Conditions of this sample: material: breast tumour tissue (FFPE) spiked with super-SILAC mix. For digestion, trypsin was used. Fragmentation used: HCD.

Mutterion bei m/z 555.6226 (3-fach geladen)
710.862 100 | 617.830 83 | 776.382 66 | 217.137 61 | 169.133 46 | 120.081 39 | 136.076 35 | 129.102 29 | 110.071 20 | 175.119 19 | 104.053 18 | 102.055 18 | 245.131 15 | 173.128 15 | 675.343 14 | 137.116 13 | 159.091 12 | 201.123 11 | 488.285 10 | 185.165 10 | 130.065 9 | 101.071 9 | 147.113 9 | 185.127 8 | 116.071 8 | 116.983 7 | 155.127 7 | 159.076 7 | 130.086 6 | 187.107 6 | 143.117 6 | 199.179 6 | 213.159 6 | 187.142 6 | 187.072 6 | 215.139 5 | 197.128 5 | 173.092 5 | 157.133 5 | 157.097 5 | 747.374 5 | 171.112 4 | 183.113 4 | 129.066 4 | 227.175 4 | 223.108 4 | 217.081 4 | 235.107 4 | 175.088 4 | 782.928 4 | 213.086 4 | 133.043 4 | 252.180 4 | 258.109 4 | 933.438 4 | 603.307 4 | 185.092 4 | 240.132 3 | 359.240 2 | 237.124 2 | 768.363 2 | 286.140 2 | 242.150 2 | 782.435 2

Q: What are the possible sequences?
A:
* IMADIRAQYDELAR	99%

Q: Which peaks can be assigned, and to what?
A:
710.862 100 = y12++ | 617.830 83 = y10++ | 776.382 66 = y13++ | 217.137 61 = a2 | 169.133 46 = unknown | 120.081 39 = unknown | 136.076 35 = imm. Y | 129.102 29 = unknown | 110.071 20 = unknown | 175.119 19 = y1 | 104.053 18 = imm. M | 102.055 18 = imm. E | 245.131 15 = b2 | 173.128 15 = unknown | 675.343 14 = y11++ | 137.116 13 = unknown | 159.091 12 = unknown | 201.123 11 = unknown | 488.285 10 = y4 | 185.165 10 = unknown | 130.065 9 = unknown | 101.071 9 = imm. Q | 147.113 9 = unknown | 185.127 8 = int LA | 116.071 8 = unknown | 116.983 7 = unknown | 155.127 7 = unknown | 159.076 7 = int AD-CO | 130.086 6 = unknown | 187.107 6 = unknown | 143.117 6 = unknown | 199.179 6 = unknown | 213.159 6 = unknown | 187.142 6 = unknown | 187.072 6 = int AD | 215.139 5 = unknown | 197.128 5 = unknown | 173.092 5 = unknown | 157.133 5 = int LA-CO | 157.097 5 = unknown | 747.374 5 = unknown | 171.112 4 = unknown | 183.113 4 = unknown | 129.066 4 = unknown | 227.175 4 = unknown | 223.108 4 = unknown | 217.081 4 = unknown | 235.107 4 = unknown | 175.088 4 = unknown | 782.928 4 = unknown | 213.086 4 = unknown | 133.043 4 = unknown | 252.180 4 = unknown | 258.109 4 = unknown | 933.438 4 = unknown | 603.307 4 = y5 | 185.092 4 = unknown | 240.132 3 = unknown | 359.240 2 = y3 | 237.124 2 = unknown | 768.363 2 = unknown | 286.140 2 = unknown | 242.150 2 = unknown | 782.435 2 = unknown

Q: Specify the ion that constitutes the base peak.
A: The ion at m/z 710.862 is y12++, corresponding to the last 12 residues (ADIRAQYDELAR), charge 2+.

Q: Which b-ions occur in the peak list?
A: b2.